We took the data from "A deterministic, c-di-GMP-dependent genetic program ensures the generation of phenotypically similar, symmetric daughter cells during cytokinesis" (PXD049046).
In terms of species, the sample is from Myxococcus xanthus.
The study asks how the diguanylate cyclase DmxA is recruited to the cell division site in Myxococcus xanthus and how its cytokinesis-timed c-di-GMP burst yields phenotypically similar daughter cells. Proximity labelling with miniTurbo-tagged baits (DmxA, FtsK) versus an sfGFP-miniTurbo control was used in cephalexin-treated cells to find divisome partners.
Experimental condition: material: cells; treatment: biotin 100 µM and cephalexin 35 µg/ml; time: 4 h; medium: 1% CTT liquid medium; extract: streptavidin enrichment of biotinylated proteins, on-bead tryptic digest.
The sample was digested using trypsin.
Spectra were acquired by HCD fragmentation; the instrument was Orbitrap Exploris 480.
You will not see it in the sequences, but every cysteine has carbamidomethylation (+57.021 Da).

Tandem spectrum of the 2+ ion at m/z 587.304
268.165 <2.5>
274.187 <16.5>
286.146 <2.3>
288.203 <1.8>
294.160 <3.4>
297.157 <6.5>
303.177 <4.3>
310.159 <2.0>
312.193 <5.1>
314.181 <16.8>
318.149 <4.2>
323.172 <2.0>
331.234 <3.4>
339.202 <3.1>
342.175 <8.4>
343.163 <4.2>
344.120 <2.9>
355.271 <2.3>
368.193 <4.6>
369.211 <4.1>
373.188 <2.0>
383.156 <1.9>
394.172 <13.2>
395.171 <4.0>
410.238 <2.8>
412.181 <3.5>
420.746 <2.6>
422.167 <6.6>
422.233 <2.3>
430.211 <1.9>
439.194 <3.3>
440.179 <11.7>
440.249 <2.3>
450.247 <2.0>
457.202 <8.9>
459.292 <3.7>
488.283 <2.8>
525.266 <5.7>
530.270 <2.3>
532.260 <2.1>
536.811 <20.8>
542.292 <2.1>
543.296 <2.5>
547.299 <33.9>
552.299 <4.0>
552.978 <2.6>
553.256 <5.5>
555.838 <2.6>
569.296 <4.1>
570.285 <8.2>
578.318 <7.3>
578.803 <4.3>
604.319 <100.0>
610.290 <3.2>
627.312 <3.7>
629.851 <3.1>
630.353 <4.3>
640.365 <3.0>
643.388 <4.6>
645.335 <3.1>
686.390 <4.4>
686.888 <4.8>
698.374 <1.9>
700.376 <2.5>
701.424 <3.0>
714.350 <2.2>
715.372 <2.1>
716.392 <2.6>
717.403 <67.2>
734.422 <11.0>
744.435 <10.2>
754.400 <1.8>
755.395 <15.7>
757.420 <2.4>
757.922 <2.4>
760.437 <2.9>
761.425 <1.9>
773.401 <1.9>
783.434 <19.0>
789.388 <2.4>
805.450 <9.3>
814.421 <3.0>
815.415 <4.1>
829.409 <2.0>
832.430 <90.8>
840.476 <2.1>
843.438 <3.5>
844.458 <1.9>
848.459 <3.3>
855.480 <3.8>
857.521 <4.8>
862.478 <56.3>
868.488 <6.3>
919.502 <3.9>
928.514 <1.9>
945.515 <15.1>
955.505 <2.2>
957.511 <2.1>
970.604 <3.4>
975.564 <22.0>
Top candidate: GGNLDLGPFQR
Chance of being right: 99%
Chemical formula: C51H80N16O16
Calculated mass: 1172.5938 Da
Matched intensity: 50%
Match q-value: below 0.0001
Source protein: Serine--tRNA ligase (serS, Q1DAZ4)
Residues the ladder does not order: G1-N3, Q10-R11
Fragment matches: 303.177 -> y2; 450.247 -> y3; 547.299 -> y4; 604.319 -> y5; 717.403 -> y6; 832.430 -> y7; 945.515 -> y8; 342.175 -> b4; 457.202 -> b5; 570.285 -> b6; 627.312 -> b7; 286.146 -> y2-NH3; 530.270 -> y4-NH3; 700.376 -> y6-NH3; 814.421 -> y7-H2O; 439.194 -> b5-H2O; 440.179 -> b5-NH3; 553.256 -> b6-NH3; 610.290 -> b7-NH3; 314.181 -> a4; 542.292 -> a6; 268.165 -> int LGP; 343.163 -> int NLD; 373.188 -> int PFQ; 430.211 -> int GPFQ
Likely interfering peptide: TPIGAFQGALAK [z=2] - 312.193 -> b3; 331.234 -> y3; 369.211 -> b4; 440.249 -> b5; 459.292 -> y5; 715.372 -> b7; 734.422 -> y7; 805.450 -> y8; 843.438 -> b9; 862.478 -> y9; 975.564 -> y10